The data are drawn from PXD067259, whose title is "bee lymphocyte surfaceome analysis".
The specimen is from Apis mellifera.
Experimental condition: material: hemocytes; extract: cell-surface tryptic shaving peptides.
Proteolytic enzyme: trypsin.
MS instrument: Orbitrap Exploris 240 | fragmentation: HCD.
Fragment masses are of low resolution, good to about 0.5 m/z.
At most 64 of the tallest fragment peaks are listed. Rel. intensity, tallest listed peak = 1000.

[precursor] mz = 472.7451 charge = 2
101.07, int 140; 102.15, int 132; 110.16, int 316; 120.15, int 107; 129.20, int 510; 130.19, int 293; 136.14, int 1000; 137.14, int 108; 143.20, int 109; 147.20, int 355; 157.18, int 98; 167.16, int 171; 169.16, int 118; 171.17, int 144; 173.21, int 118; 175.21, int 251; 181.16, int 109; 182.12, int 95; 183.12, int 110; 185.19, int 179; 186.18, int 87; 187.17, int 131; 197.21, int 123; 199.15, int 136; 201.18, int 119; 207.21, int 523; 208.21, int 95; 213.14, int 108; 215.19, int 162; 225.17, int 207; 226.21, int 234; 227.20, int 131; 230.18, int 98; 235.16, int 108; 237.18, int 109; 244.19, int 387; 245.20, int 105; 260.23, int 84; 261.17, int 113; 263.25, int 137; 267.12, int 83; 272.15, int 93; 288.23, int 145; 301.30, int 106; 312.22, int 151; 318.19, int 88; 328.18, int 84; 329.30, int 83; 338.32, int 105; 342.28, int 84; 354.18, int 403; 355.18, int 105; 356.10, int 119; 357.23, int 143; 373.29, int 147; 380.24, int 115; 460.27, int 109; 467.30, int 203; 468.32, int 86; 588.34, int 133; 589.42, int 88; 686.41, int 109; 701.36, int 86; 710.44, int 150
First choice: AYSHELPK, probability 0.90; or YAHTDLPK, probability 0.10
Another sequence also explains some of the peaks.
Modified residues: none | Elemental formula: C43H65N11O13 | Monoisotopic mass: 943.4763 Da | Backbone bonds with an ion: 4 of 7 | Protein match: Large ribosomal subunit protein uL18 (552241, A0A7M7TFV0) | Position in protein: 78-85 | Taxon: Apis mellifera | Specificity: one end was not made by the enzyme | Order not fixed by the main ion series: A1-Y2, S3-E5
Assignments, assuming the first:
101.07, int 140 (?); 102.15, int 132 (?); 110.16, int 316 (immonium H); 120.15, int 107 (?); 129.20, int 510 (y1-H2O); 130.19, int 293 (?); 136.14, int 1000 (immonium Y); 137.14, int 108 (?); 143.20, int 109 (?); 147.20, int 355 (y1); 157.18, int 98 (?); 167.16, int 171 (?); 169.16, int 118 (?); 171.17, int 144 (?); 173.21, int 118 (?); 175.21, int 251 (?); 181.16, int 109 (?); 182.12, int 95 (?); 183.12, int 110 (?); 185.19, int 179 (?); 186.18, int 87 (?); 187.17, int 131 (?); 197.21, int 123 (?); 199.15, int 136 (?); 201.18, int 119 (?); 207.21, int 523 (a2); 208.21, int 95 (?); 213.14, int 108 (?); 215.19, int 162 (?); 225.17, int 207 (?); 226.21, int 234 (y2-H2O); 227.20, int 131 (?); 230.18, int 98 (?); 235.16, int 108 (b2); 237.18, int 109 (?); 244.19, int 387 (y2); 245.20, int 105 (?); 260.23, int 84 (?); 261.17, int 113 (?); 263.25, int 137 (?); 267.12, int 83 (?); 272.15, int 93 (?); 288.23, int 145 (?); 301.30, int 106 (?); 312.22, int 151 (?); 318.19, int 88 (?); 328.18, int 84 (?); 329.30, int 83 (?); 338.32, int 105 (?); 342.28, int 84 (?); 354.18, int 403 (?); 355.18, int 105 (?); 356.10, int 119 (?); 357.23, int 143 (y3); 373.29, int 147 (?); 380.24, int 115 (?); 460.27, int 109 (?); 467.30, int 203 (?); 468.32, int 86 (?); 588.34, int 133 (b5); 589.42, int 88 (?); 686.41, int 109 (?); 701.36, int 86 (b6); 710.44, int 150 (y6)